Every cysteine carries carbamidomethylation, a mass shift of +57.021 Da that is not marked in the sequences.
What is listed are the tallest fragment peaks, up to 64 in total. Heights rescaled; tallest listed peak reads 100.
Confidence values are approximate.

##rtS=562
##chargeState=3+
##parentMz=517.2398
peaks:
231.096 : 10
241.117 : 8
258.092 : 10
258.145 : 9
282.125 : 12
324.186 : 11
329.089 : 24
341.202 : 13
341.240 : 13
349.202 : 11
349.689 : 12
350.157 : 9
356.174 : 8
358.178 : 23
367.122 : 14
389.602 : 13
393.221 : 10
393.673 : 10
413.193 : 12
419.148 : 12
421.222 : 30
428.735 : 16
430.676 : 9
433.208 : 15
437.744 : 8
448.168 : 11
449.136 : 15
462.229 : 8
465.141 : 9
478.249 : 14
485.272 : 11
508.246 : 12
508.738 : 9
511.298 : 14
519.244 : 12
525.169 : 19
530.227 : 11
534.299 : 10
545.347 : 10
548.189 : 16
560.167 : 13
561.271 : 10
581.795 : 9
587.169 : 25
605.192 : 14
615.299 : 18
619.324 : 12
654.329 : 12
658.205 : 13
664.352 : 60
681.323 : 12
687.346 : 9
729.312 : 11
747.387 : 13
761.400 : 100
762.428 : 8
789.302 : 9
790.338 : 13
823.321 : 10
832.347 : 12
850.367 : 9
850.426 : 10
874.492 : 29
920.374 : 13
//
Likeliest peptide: EEECGALPSVHHGK
Confidence: probable
Lower-ranked matches: -
Calculated monoisotopic mass: 1548.6991 Da
Precursor error: -1.0 ppm
Bonds covered: 6 of 13
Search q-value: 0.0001
Explained peaks:
231.096 → a2
428.735 → y8-H2O^2+
437.744 → y8^2+
478.249 → y4
581.795 → y11^2+
587.169 → b5-H2O
605.192 → b5
615.299 → int PSVHHG
658.205 → b6-H2O
664.352 → y6
761.400 → y7
789.302 → b7
874.492 → y8

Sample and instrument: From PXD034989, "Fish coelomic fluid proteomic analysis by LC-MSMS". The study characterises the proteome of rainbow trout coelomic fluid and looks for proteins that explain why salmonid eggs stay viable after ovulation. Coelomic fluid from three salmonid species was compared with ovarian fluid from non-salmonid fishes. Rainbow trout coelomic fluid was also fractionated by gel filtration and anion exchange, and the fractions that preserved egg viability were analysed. The digest was prepared with trypsin. Mass spectrometer used: timsTOF Pro.